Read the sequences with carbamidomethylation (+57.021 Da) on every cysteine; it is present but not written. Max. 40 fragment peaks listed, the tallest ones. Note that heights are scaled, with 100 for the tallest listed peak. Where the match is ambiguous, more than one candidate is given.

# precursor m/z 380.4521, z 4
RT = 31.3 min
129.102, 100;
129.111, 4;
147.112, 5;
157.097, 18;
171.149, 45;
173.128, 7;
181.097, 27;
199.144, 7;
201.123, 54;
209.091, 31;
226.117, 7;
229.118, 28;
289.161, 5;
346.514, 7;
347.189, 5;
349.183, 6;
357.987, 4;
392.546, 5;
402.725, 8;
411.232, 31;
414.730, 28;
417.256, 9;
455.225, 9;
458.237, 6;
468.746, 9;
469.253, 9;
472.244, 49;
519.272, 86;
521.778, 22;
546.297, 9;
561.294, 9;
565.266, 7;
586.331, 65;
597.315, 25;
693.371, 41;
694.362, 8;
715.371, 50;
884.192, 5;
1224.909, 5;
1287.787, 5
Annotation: 147.11 y1, 417.26 y3, 546.30 y4, 693.37 y5, 347.19 y5++, 411.23 y6++, 468.75 y7++, 519.27 y8++, 346.51 y8+++, 597.32 y10++, 458.24 b12+++, 129.10 y1-H2O, 402.73 y6-NH3++, 209.09 b2-H2O, 129.11 Imm-R
Sequence: EPVGVTDKFENRK
Confidence in the match: high, 99%
Mass error: -3.0 ppm
Intensity explained: 44%
Bond coverage: 8 of 12
Order not fixed by the main ion series: E1-V3, G4-V5, N11-R12

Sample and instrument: Sample origin: Homo sapiens. The fragments were produced by HCD.